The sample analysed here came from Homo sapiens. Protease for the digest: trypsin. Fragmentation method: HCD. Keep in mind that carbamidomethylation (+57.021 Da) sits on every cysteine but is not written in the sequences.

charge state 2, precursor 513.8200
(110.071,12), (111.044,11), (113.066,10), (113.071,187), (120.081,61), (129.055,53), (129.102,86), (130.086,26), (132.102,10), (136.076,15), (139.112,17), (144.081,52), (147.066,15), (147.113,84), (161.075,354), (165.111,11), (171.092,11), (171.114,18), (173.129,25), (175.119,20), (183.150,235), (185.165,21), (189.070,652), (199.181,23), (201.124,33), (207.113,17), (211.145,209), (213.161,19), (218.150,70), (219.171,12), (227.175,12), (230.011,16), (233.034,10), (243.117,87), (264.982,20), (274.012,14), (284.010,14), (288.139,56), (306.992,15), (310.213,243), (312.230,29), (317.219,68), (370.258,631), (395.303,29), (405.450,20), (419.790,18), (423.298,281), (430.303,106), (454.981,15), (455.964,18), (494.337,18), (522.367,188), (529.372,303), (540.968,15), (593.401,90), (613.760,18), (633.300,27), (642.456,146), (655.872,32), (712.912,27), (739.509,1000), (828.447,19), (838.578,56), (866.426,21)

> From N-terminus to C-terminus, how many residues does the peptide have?
10 amino acid residues.

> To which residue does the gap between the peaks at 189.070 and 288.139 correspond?
The gap comes to 99.069. The residue that fits is valine (V), residue mass 99.068.

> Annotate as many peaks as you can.
147.113,y1 +K
218.150,y2 +A
317.219,y3 +V
430.303,y4 +L
529.372,y5 +V
642.456,y6 +I
739.509,y7 +P
370.258,y7(2+)
838.578,y8 +V
419.790,y8(2+)
189.070,b2 +GM
288.139,b3 +V
129.102,y1-18
130.086,y1-17
201.124,y2-17
161.075,a2
171.114,int(VA)
183.150,int(PI-28)
185.165,int(IV-28)
211.145,int(PI)
213.161,int(IV)
310.213,int(VPI)
312.230,int(VLV)
423.298,int(PIVL)
522.367,int(PIVLV)
593.401,int(PIVLVA)

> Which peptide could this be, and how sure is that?
GMVPIVLVAK - 90%

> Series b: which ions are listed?
b2 and b3.